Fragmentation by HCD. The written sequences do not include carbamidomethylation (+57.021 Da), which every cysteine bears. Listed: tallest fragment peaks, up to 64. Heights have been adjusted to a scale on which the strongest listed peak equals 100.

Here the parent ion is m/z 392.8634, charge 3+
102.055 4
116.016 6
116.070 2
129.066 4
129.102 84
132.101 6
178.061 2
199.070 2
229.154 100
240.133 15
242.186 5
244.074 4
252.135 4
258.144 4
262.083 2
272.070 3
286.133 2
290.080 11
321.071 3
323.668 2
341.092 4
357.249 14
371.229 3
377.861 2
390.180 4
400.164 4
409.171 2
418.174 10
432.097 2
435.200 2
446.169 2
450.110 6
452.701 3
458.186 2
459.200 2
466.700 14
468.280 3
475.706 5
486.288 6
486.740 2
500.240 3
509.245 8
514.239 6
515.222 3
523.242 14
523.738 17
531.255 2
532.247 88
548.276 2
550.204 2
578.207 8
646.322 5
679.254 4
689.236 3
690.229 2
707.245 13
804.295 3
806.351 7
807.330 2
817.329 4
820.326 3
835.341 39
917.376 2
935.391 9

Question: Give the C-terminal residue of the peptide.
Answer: Residue: leucine or isoleucine (L/I).

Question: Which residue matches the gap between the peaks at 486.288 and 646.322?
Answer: The two peaks differ by 160.034; this matches cysteine (C) with carbamidomethylation, residue mass 160.031.

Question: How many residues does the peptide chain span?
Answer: Residues: 9.

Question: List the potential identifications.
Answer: LKECCEKPL
Assignment confidence: confident, 99%
Close rivals: none close

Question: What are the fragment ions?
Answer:
132.10 y1
229.15 y2
357.25 y3
486.29 y4
646.32 y5
323.67 y5++
806.35 y6
935.39 y7
532.25 y8++
242.19 b2
371.23 b3
531.26 b4
820.33 b6
523.24 b8++
468.28 y4-H2O
917.38 y7-H2O
459.20 y7-H2O++
523.74 y8-NH3++
240.13 internal-KE-H2O
258.14 internal-KE
262.08 internal-EC-CO
272.07 internal-EC-H2O
290.08 internal-EC
400.16 internal-KEC-H2O
418.17 internal-KEC
432.10 internal-ECC-H2O
450.11 internal-ECC
578.21 internal-KECC
102.06 imm E